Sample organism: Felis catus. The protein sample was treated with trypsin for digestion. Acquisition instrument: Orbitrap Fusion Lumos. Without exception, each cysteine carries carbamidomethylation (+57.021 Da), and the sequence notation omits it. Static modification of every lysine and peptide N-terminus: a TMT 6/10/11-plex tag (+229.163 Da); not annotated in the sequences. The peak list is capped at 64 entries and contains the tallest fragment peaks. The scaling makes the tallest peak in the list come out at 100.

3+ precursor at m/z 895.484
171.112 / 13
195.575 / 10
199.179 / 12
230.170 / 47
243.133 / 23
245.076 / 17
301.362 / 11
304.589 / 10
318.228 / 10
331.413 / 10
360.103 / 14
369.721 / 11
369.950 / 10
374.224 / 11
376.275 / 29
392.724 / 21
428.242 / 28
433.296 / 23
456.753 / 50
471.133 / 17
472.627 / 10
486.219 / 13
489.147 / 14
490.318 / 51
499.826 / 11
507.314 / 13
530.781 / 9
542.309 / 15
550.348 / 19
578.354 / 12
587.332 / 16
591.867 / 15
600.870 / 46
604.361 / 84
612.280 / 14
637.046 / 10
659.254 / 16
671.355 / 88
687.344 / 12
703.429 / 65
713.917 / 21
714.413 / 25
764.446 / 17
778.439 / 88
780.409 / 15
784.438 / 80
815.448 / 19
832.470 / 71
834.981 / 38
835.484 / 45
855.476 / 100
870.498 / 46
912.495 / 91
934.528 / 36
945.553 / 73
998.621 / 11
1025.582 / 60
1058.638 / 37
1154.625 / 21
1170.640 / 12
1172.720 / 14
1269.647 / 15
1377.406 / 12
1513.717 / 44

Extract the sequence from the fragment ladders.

The precursor at m/z 895.484 with charge 3+ has a neutral mass of 2683.430 Da.

y ladder from the C-terminus, baseline water + proton = 19.018:
y1 376.275: +357.257 = K(+229.16)
y2 433.296: +57.021 = G
y3 490.318: +57.022 = G
y4 604.361: +114.043 = N
y5 703.429: +99.068 = V
y6 832.470: +129.041 = E
y7 945.553: +113.083 = L/I
y8 1058.638: +113.085 = L/I
Final y -> MH+: 1625.80 = a stretch that the mass alone does not identify

b series read N-terminus first; origin at a proton (1.007):
b2 374.224: +373.217 = tentatively G + S, after taking off the terminal +229.16, order unknown
b4 542.309: +168.085 = tentatively A + P, order unknown
b5 671.355: +129.046 = E
b6 784.438: +113.083 = L/I
b7 855.476: +71.038 = A
b8 912.495: +57.019 = G
b9 1025.582: +113.087 = L/I
b10 1154.625: +129.043 = E
b11 1269.647: +115.022 = D
b13 1513.717: +244.070 = tentatively D + E, or M(+15.99) + P, order unknown

Joining the ladders at b 1513.717 and y 1058.638: 113.09 = L/I

Partial sequence: [373.217 Da][168.085 Da]ELAGLED[244.070 Da]LLLEVNGGK. L = Leu or Ile.

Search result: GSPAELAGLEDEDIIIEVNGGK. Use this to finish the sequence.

The gap of 373.217 is [+229.1629]-GS, calculated 373.216.
The gap of 168.085 is PA, calculated 168.090.
The gap of 244.070 is ED, calculated 244.070.
Peptide mass: 2683.432 Da (calculated).

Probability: 99%
Labelled peaks: int. GL = 171.112, tag ion = 230.170, int. EL = 243.133, int. ED = 245.076, int. DED = 360.103, b2 = 374.224, y1 = 376.275, y2 = 433.296, int. EDED = 489.147, y3 = 490.318, b4 = 542.309, y4-NH3 = 587.332, y4 = 604.361, b5 = 671.355, y5 = 703.429, b6 = 784.438, y6-NH3 = 815.448, y6 = 832.470, b7 = 855.476, b8 = 912.495, y7 = 945.553, b9 = 1025.582, y8 = 1058.638, b10 = 1154.625, b11 = 1269.647, b13 = 1513.717